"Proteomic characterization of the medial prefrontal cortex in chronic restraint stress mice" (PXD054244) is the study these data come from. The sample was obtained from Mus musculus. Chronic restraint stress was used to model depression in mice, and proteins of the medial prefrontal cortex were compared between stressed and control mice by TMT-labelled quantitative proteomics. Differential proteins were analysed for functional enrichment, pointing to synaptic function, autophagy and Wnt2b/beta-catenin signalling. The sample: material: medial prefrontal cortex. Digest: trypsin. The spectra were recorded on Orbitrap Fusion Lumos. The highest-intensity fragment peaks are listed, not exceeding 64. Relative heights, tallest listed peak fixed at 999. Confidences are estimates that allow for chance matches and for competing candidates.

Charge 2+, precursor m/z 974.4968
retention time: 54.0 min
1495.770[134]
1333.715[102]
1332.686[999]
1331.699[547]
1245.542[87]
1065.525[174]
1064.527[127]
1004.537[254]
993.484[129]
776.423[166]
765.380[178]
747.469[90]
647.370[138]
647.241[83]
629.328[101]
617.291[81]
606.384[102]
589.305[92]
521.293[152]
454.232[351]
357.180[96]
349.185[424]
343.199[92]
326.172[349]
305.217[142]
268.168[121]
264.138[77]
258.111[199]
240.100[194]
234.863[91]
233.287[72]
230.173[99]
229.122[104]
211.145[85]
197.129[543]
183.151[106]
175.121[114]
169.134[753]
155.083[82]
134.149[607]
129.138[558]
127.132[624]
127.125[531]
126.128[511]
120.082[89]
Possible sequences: {"PVEQYPGIAVETVTDSSR": "90%"}
Formula: C84H134N22O31
Matched intensity: 36%
Cleavages seen: 10 of 17
Observed mass: 1946.979 Da
Peptide ends: one end was not made by the enzyme
Stretches of unproven order: P1-V2, P6-G7, V10-E11, T12-D15
Peak labels: [(169.134, "a(2)+"), (175.121, "y(1)+"), (197.129, "b(2)+"), (268.168, "internal PGI"), (326.172, "b(3)+"), (349.185, "y(3)+"), (357.180, "internal VEQ"), (454.232, "b(4)+"), (589.305, "y(11)++"), (617.291, "b(5)+"), (765.380, "y(7)+"), (993.484, "y(9)+"), (1064.527, "y(10)+"), (1331.699, "y(13)+")]